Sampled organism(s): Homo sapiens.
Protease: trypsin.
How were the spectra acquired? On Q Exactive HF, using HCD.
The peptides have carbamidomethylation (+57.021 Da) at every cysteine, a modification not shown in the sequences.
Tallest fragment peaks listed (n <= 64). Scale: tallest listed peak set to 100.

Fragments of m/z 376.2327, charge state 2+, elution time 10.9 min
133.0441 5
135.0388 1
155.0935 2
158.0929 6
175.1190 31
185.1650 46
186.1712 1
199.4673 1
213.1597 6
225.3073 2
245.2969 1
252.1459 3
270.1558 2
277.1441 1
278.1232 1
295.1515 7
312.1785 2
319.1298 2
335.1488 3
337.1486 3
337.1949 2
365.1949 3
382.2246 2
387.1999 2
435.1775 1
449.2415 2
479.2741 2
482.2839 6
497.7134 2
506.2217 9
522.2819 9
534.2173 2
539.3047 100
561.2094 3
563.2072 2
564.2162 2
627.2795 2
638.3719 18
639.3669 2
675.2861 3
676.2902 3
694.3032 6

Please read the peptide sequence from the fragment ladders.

With a charge of 2+, the precursor at m/z 376.2327 amounts to 750.451 Da as a neutral molecule.

For the y series, read from the C-terminus and start from water plus a proton (19.018):
y1 175.1190: +156.1012 = R
y2 312.1785: +137.0595 = H
y4 482.2839: +170.1054 = a gap that may be A + V, or G + L/I (this step gives no order)
y5 539.3047: +57.0208 = G
y6 638.3719: +99.0672 = V
What remains between the final y ion and the whole peptide (MH+)? 113.09 = L/I

That gives LVG<gap 170.1054>HR; these steps do not settle the rest. Any L could be I.

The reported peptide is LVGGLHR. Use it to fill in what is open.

- GL: calculated 170.106, observed 170.1054
Its calculated mass is 750.450 Da, and the precursor gives 750.451.

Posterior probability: 98%
Matched peaks:
158.0929 y1-NH3
175.1190 y1
185.1650 a2
213.1597 b2
270.1558 y5^2
295.1515 y2-NH3
312.1785 y2
365.1949 internal GGLH
482.2839 y4
522.2819 y5-NH3
539.3047 y5
638.3719 y6